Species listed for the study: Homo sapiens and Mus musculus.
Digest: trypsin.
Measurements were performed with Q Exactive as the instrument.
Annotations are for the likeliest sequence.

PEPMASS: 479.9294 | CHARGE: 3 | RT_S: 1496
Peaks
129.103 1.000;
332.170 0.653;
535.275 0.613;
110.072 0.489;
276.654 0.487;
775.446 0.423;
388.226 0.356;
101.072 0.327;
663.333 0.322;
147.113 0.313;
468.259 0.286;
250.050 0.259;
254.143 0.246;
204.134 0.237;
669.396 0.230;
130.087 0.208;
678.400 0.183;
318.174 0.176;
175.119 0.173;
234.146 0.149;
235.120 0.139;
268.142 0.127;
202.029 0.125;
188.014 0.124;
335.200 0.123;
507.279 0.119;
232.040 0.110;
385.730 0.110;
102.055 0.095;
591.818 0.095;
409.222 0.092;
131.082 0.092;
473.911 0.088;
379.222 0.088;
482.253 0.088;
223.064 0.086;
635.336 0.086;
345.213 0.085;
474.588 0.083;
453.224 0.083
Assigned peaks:
imm. Q 101.072
imm. H 110.072
y1-H2O 129.103
y1-NH3 130.087
y1 147.113
y2 234.146
internal PH 235.120
b5++ 268.142
b6++ 332.170
y7-H2O++ 379.222
y7++ 388.226
y4 468.259
a5 507.279
b5 535.275
a6 635.336
b6 663.333
y6 678.400
y7 775.446
Likeliest peptide: GRPSHQPPLPHSK, confident, 99%
Calculated monoisotopic mass: 1436.7637 Da | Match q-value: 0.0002 | Protein: Ankyrin repeat and SAM domain-containing protein 6 (ANKS6, Q68DC2) | Location: 426-438 | Protein's organism: Homo sapiens | Precursor neutral mass: 1436.766 Da